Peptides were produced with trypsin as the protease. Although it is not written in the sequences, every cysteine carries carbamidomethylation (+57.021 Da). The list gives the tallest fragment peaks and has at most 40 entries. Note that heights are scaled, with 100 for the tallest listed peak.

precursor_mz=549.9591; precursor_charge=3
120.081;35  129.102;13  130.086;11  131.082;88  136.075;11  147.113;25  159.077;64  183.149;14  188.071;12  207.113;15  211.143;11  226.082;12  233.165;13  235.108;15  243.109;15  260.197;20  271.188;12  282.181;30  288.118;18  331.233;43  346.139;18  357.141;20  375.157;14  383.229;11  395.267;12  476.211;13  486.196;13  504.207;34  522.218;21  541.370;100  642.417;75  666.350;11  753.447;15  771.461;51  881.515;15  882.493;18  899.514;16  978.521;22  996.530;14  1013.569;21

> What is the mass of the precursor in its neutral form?
1646.855 Da [(m/z − 1.00728) × 3].

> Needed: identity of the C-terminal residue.
K, lysine.

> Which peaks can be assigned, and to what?
ion	m/z
y1	147.113
y2	260.197
y3	331.233
y5	541.370
y5++	271.188
y6	642.417
y7	771.461
y8	899.514
y9	1013.569
b2	159.077
b3	288.118
b5	522.218
y1-H2O	129.102
y1-NH3	130.086
y7-H2O	753.447
y8-H2O	881.515
y8-NH3	882.493
y9-NH3	996.530
b4-H2O	357.141
b5-H2O	504.207
a2	131.082
int PI-CO	183.149
int SF-CO	207.113
int PI	211.143
int SF	235.108
int NQ	243.109
int PIA	282.181
int TPIA	383.229
int PIAL	395.267
F immonium	120.081

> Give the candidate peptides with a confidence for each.
SAESFINQETPIALK 0.99

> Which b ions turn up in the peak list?
b2, b3 and b5.

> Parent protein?
Glucoamylase (SMACR_06215, A0A8S8ZMJ2), residues 73 to 87.